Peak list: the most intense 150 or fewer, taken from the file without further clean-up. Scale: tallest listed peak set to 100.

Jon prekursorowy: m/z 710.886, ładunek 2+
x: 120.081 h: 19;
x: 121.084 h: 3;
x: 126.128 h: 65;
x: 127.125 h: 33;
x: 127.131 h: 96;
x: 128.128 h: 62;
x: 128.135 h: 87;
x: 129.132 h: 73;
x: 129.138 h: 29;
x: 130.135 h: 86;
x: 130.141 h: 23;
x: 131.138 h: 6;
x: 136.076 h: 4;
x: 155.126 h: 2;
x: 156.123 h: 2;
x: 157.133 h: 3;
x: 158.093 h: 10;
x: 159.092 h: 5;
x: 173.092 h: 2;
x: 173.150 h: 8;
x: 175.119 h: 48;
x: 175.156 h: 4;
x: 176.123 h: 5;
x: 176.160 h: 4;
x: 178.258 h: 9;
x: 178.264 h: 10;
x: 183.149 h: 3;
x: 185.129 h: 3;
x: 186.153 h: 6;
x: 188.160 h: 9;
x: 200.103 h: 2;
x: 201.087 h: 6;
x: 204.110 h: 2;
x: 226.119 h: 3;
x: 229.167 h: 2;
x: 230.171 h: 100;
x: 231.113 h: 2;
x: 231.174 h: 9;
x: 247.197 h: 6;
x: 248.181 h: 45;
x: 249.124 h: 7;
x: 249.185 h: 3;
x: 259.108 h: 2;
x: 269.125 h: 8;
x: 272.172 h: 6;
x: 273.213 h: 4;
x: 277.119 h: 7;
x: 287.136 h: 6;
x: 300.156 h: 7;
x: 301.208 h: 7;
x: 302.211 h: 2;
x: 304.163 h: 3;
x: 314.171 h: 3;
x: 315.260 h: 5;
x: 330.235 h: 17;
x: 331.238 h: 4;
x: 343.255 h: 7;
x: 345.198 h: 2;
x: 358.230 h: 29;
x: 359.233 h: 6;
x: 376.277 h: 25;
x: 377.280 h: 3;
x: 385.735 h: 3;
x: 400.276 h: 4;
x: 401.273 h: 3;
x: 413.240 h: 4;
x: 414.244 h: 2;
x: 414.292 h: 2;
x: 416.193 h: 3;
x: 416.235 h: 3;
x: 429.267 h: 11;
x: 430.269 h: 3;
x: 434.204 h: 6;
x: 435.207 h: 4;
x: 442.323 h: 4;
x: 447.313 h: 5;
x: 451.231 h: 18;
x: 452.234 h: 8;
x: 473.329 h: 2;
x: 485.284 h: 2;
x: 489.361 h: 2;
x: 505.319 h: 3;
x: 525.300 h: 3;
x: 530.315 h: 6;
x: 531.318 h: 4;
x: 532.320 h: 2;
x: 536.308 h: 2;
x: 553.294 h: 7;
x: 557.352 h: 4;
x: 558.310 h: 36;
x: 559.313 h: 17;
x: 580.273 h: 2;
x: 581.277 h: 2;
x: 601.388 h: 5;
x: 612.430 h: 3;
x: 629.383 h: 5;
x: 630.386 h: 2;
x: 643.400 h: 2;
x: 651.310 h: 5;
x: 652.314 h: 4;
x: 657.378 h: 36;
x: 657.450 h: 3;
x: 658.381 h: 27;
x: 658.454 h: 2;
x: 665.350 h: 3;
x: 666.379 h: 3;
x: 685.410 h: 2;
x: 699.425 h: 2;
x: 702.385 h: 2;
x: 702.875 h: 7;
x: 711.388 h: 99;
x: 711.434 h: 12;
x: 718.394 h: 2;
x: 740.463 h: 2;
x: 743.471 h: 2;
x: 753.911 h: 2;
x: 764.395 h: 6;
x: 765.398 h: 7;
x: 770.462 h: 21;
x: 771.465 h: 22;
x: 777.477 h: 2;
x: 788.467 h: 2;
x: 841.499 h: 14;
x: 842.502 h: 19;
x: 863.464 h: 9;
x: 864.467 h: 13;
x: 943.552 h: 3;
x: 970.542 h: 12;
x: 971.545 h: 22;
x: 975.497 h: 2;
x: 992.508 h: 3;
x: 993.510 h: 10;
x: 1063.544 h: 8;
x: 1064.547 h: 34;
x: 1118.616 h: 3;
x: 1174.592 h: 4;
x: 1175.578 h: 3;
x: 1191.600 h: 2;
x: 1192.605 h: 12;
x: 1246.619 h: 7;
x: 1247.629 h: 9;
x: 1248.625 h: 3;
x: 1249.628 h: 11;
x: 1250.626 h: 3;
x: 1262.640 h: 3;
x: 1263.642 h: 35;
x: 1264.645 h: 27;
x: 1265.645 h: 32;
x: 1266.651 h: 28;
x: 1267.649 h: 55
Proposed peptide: [TMT6plex]-QAEVLAEFER
ID confidence: firm
Not ruled out: none close
Mods: a TMT 6/10/11-plex tag on the N-terminus
Molecular formula: C60[13C]4H102N15[15N]O20
Monoisotopic mass: 1419.7561 Da
Cleavages seen: 9 of 9
Protein: U4/U6 small nuclear ribonucleoprotein Prp4 (Prpf4, G3HI03)
Location: 82-91
Species: Cricetulus griseus
Precursor neutral mass: 1419.757 Da
Order not shown by the fragments: none
Ions assigned: 175.119: y1+, 304.163: y2+, 451.231: y3+, 580.273: y4+, 651.310: y5+, 764.395: y6+, 863.464: y7+, 992.508: y8+, 1063.544: y9+, 358.230: b1+, 429.267: b2+, 558.310: b3+, 657.378: b4+, 770.462: b5+, 841.499: b6+, 970.542: b7+, 158.093: y1-NH3+, 287.136: y2-NH3+, 434.204: y3-NH3+, 330.235: a1+, 401.273: a2+, 530.315: a3+, 629.383: a4+, 300.156: AEV internal, 314.171: LAE internal, 413.240: AEVL internal, 120.081: Imm-F, 230.171: intact tag, 126.128: tag reporter, 127.125: tag reporter, 127.131: tag reporter, 128.128: tag reporter, 128.135: tag reporter, 129.132: tag reporter, 129.138: tag reporter, 130.135: tag reporter, 130.141: tag reporter, 131.138: tag reporter, 121.084: Imm-F M+1, 176.123: y1+ M+1, 231.174: intact tag M+1, 331.238: a1+ M+1, 359.233: b1+ M+1, 414.244: AEVL internal M+1, 430.269: b2+ M+1, 452.234: y3+ M+1, 531.318: a3+ M+1, 532.320: a3+ M+2, 559.313: b3+ M+1, 630.386: a4+ M+1, 652.314: y5+ M+1, 658.381: b4+ M+1

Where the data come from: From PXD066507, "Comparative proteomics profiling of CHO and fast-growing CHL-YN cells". Organism of origin: Cricetulus griseus. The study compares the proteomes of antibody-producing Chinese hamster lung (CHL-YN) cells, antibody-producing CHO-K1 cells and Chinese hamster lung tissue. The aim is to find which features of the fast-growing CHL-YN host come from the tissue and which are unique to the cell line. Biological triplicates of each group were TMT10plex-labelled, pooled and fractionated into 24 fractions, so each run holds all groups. The sample: tmt channels: CHO-K1-IgG cells, CHL-YN-IgG cells, lung tissue (triplicates); fraction: 24. Digestion enzyme: trypsin. Mass spectrometer Orbitrap Fusion Lumos, fragmentation HCD.